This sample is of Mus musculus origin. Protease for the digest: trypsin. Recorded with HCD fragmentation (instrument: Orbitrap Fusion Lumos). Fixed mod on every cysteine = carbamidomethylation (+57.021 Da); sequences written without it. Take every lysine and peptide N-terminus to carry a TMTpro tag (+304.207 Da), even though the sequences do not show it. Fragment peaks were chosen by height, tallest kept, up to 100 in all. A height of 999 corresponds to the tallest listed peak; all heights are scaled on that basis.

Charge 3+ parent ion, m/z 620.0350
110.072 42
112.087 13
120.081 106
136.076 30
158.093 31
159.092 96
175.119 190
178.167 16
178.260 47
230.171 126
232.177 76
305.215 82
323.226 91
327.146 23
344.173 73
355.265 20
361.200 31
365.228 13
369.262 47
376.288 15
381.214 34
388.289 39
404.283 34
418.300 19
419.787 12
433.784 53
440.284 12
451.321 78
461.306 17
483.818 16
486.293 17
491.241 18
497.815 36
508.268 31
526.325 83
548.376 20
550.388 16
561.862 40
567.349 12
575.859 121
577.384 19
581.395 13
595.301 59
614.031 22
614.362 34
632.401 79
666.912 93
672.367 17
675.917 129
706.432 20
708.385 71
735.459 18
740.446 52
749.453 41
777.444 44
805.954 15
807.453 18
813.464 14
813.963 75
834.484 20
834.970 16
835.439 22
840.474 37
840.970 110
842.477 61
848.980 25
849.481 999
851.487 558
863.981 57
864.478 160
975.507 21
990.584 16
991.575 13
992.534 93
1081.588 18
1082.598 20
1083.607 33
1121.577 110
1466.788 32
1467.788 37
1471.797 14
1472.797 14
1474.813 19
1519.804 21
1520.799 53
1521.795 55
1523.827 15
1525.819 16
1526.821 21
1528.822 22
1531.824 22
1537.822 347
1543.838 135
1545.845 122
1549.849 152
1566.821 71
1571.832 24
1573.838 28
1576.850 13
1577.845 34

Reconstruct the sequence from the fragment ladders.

A neutral mass of 1857.083 Da follows from the precursor at m/z 620.0350 with charge 3+.

y ladder, read from the C-terminal end, beginning with water plus a proton (19.018):
y1 175.119: +156.101 = R
y2 361.200: +186.081 = W
y3 508.268: +147.068 = F
y4 595.301: +87.033 = S
y5 708.385: +113.084 = L/I
y6 807.453: +99.068 = V
y7 864.478: +57.025 = G
y8 992.534: +128.056 = Q
y9 1121.577: +129.043 = E
Interval from the last y ion to the full peptide (MH+): 736.51 = K(+304.21) with the terminal +304.21

The matched sequence, KEQGVLSFWR, has a theoretical mass of 1857.076 Da. Caveat: nothing in these steps tells L from I.

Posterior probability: 99%
Assigned peaks: 175.12: y1, 361.20: y2, 508.27: y3, 595.30: y4, 708.39: y5, 807.45: y6, 864.48: y7, 992.53: y8, 1121.58: y9, 369.26: b1++, 433.78: b2++, 497.82: b3++, 526.33: b4++, 575.86: b5++, 632.40: b6++, 675.92: b7++, 749.45: b8++, 158.09: y1-NH3, 344.17: y2-NH3, 491.24: y3-NH3, 975.51: y8-NH3, 567.35: b5-NH3++, 666.91: b7-H2O++, 740.45: b8-H2O++, 614.03: p-H2O+++, 614.36: p-NH3+++, 112.09: R-NH3 immonium, 120.08: F immonium, 159.09: W immonium, 305.22: tag ion